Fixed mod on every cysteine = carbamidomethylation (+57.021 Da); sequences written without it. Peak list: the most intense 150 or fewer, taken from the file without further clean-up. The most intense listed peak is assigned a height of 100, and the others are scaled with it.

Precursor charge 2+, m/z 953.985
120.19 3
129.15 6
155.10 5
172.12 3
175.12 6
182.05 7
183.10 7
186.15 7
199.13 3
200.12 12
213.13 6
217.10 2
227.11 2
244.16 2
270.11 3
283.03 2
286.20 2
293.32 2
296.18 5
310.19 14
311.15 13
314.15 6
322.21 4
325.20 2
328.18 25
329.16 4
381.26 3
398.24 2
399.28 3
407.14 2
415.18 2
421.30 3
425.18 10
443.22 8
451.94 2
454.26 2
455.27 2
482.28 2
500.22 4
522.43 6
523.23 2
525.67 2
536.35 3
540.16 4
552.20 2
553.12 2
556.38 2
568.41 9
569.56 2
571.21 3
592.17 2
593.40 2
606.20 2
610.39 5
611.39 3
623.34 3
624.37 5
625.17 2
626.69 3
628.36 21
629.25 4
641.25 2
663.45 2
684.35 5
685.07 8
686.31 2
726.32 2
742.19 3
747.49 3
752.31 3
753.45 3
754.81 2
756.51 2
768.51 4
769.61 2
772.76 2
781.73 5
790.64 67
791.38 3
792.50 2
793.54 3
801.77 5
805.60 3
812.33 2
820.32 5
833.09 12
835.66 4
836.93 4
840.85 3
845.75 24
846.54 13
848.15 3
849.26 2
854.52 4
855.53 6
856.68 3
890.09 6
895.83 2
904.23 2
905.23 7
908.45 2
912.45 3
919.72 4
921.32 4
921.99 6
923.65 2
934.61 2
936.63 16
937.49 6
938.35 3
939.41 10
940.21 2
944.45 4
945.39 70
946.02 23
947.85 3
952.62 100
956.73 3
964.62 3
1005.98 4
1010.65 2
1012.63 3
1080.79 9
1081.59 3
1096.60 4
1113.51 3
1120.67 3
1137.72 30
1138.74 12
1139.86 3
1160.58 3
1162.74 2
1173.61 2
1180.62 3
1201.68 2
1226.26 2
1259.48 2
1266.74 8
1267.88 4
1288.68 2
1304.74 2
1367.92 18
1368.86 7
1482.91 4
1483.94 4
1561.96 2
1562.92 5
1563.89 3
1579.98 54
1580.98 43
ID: QAQPDTEGKPSTVFVFR (0.99)
Formula: C85H131N23O27
Monoisotopic mass: 1905.9585 Da
Intensity explained: 48%
Cleavages seen: 14 of 16
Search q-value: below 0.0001
Source protein: Rhoptry metalloprotease toxolysin TLN1 (TLN1, S8G9G0)
Stretches of unproven order: K9-P10, T12-V13
Interpreted peaks:
imm F 120.19
a2 172.12
y1 175.12
b2-H2O 182.05
b2 200.12
b3-H2O 310.19
y2 322.21
b3 328.18
y3 421.30
b4 425.18
b5-H2O 522.43
y4 568.41
b6-H2O 623.34
b6-NH3 624.37
b6 641.25
b7-H2O 752.31
y6 768.51
y6 M+1 769.61
y14++ 790.64
y15-H2O++ 845.75
y7 855.53
y7 M+1 856.68
y16++ 890.09
y8-H2O 934.61
precursor-H2O++ 945.39
y9 1080.79
y10-NH3 1120.67
y10 1137.72
y10 M+1 1138.74
y11 1266.74
y11 M+1 1267.88
y12 1367.92
y12 M+1 1368.86
y13 1482.91
y13 M+1 1483.94
y14-H2O 1561.96
y14 1579.98
y14 M+1 1580.98

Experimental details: Derived from Toxoplasma gondii. Peptides were generated by digestion with trypsin. Which instrument? Orbitrap Eclipse. Expect fragment mass errors of up to 0.5 m/z.